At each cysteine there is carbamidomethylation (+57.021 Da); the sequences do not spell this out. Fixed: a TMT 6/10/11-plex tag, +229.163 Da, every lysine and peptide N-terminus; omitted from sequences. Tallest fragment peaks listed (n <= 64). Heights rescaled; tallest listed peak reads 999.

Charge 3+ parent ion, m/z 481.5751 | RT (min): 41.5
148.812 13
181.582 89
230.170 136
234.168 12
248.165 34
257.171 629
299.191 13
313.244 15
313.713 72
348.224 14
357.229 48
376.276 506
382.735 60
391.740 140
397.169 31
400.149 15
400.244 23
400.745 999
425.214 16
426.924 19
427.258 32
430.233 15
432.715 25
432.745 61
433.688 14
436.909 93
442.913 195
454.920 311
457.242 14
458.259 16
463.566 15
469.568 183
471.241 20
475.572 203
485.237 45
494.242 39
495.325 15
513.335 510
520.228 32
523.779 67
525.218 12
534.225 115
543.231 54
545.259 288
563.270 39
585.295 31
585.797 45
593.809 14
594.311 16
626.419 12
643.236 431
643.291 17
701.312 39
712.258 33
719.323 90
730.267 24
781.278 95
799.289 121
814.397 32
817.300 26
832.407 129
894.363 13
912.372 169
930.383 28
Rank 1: S(ph)MDSSIHK [0.99]
PTMs: phosphorylation on S1
Formula: C52[13C]8H102N13[15N]2O21PS
Calculated monoisotopic mass: 1441.7042 Da
Explained intensity: 74%
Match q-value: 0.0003
Protein: Uncharacterized protein (PF3D7_1021700, Q8IJI6)
Position in protein: 4949-4956
Species: Plasmodium falciparum
Order not fixed by the main ion series: none
Assigned peaks: 230.170 (tag ion) | 257.171 (y2++) | 313.713 (y3++) | 348.224 (y4-H2O++) | 357.229 (y4++) | 376.276 (y1+) | 391.740 (y5-H2O++) | 397.169 (b1+) | 400.745 (y5++) | 425.214 (internal SSIH) | 430.233 (b2-H3PO4+) | 458.259 (y6++) | 475.572 (precursor-H2O+++) | 485.237 (b7-H3PO4++) | 495.325 (y2-H2O+) | 513.335 (y2+) | 523.779 (y7++) | 525.218 (b7-H2O++) | 534.225 (b7++) | 545.259 (b3-H3PO4+) | 626.419 (y3+) | 643.236 (b3+) | 712.258 (b4-H2O+) | 719.323 (b5-H3PO4+) | 730.267 (b4+) | 799.289 (b5-H2O+) | 817.300 (b5+) | 832.407 (b6-H3PO4+) | 912.372 (b6-H2O+) | 930.383 (b6+)

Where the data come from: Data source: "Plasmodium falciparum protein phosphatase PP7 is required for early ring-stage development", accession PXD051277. organism=Plasmodium falciparum 3D7. Experimental condition: strain: 3D7 DiCre PP7-HA:loxP; material: schizonts (saponin-lysed parasite pellet); medium: RPMI 1640 with Albumax II in human erythrocytes; extract: SMOAC phosphopeptide enrichment, basic reversed-phase fractionation; tmt channels: vehicle (DMSO) vs rapamycin-induced PP7 disruption, 5 each; fraction: fraction 4. Enzymatic digestion was performed using trypsin. Mass spectrometer Orbitrap Eclipse, fragmentation CID.